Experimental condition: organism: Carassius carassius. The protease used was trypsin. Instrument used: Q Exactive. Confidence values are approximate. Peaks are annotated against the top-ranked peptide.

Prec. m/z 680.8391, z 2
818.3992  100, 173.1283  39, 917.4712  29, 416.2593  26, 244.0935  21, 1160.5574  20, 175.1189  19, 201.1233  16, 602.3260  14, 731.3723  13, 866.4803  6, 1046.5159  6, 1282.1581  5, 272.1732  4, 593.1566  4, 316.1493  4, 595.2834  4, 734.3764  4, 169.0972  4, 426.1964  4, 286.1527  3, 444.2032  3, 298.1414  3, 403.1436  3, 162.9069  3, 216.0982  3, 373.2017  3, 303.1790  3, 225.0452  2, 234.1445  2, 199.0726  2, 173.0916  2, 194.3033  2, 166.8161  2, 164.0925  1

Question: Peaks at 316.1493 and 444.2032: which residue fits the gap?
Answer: Taking the difference yields 128.0539, in agreement with glutamine (Q), residue mass 128.0586.

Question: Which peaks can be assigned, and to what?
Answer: 175.1189 y1 +R | 303.1790 y2 +Q | 416.2593 y3 +I | 602.3260 y5 +AD | 731.3723 y6 +E | 818.3992 y7 +S | 917.4712 y8 +V | 1160.5574 y10 +DQ | 201.1233 b2 +TV | 316.1493 b3 +D | 444.2032 b4 +Q | 286.1527 y2-NH3 | 298.1414 b3-H2O | 426.1964 b4-H2O | 173.1283 a2 | 216.0982 internal DQ-CO | 244.0935 internal DQ | 403.1436 internal SEAD

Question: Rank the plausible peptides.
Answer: {"TVDQVSEADIQR": 0.99}